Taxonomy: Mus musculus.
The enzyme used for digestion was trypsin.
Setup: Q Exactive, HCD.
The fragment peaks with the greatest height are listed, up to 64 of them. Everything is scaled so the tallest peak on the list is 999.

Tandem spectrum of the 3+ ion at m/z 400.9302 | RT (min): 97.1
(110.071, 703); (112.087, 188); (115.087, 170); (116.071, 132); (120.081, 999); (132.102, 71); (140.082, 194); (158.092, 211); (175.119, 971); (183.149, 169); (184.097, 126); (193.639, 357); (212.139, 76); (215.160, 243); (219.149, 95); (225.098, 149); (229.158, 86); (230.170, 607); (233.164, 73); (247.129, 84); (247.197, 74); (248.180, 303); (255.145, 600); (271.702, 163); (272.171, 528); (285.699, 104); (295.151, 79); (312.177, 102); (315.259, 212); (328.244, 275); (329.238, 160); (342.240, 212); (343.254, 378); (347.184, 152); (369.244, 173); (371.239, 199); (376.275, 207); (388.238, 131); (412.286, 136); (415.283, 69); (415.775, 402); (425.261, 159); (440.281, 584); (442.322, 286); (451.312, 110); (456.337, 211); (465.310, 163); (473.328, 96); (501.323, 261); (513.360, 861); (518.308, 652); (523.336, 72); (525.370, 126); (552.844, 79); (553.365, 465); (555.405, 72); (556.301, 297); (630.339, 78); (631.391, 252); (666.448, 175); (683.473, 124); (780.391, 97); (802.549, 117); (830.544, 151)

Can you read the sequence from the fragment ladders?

The precursor has m/z 400.9302 and charge 3+, which gives a neutral mass of 1199.769 Da.

y ions: C-terminus first, starting mass water plus a proton (19.018):
y1 175.119: +156.101 = R
y2 272.171: +97.052 = P
y3 371.239: +99.068 = V
y4 518.308: +147.069 = F
y5 631.391: +113.083 = L/I
The last y ion falls 569.39 short of MH+, which corresponds to a gap of unknown composition

b-ion series, N-terminus onward, starting at 1.007 (a proton):
b? 683.473: +682.466 = a gap of unknown composition
b? 830.544: +147.071 = F
From the end of the b ladder to the whole peptide (MH+, less water): 352.22 = a gap of unknown composition

Putting the steps together: (569.39 Da)LFVPR. This is not a full sequence. L is written for L/I.

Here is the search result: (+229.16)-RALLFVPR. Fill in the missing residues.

(+229.16)-RAL weighs 569.385, for the gap of 569.39.
Whole peptide: calculated 1199.771 Da, measured 1199.769.

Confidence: firm
Peak labels:
| m/z | ion |
|---|---|
| 175.119 | y1 |
| 272.171 | y2 |
| 371.239 | y3 |
| 518.308 | y4 |
| 631.391 | y5 |
| 193.639 | b1²⁺ |
| 229.158 | b2²⁺ |
| 285.699 | b3²⁺ |
| 683.473 | b4 |
| 342.240 | b4²⁺ |
| 830.544 | b5 |
| 415.775 | b5²⁺ |
| 465.310 | b6²⁺ |
| 158.092 | y1-NH3 |
| 255.145 | y2-NH3 |
| 440.281 | b2-NH3 |
| 553.365 | b3-NH3 |
| 666.448 | b4-NH3 |
| 802.549 | a5 |
| 112.087 | imm. R-NH3 |
| 120.081 | imm. F |
| 230.170 | tag ion |